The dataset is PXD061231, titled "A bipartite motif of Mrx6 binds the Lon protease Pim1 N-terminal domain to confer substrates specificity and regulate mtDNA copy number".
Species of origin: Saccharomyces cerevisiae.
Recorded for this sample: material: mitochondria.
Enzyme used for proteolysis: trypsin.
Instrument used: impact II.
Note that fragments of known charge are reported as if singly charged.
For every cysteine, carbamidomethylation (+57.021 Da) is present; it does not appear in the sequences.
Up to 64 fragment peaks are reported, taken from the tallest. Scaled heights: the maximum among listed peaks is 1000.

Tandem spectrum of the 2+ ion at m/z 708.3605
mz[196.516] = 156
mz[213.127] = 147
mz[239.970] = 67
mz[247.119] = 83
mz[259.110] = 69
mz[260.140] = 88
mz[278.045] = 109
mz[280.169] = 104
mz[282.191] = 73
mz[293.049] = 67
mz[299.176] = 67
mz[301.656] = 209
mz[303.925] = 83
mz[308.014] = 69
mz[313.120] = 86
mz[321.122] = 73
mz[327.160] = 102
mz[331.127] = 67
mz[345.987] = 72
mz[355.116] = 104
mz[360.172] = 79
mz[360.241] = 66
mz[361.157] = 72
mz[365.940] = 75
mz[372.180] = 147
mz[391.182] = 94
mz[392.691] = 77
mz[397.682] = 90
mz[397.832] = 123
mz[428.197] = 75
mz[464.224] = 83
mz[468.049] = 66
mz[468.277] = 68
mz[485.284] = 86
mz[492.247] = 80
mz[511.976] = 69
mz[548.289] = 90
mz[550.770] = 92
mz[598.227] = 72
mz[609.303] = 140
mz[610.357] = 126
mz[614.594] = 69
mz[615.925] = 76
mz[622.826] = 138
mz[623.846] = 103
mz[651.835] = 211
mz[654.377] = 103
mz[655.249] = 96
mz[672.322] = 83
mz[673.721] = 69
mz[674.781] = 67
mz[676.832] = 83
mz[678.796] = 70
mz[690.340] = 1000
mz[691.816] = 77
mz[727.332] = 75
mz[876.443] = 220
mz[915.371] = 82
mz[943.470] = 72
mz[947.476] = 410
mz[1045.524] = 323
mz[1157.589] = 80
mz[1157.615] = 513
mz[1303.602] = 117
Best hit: GNSPLASVPTGSSNK [fairly high, 90%]
PTMs: none; Bond coverage: 5 of 14; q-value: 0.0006; Measured neutral mass: 1414.706 Da
Annotation: 609.30 [b7-H2O], 622.83 [y13++], 690.34 [y7], 876.44 [y9], 947.48 [y10], 1157.62 [y12]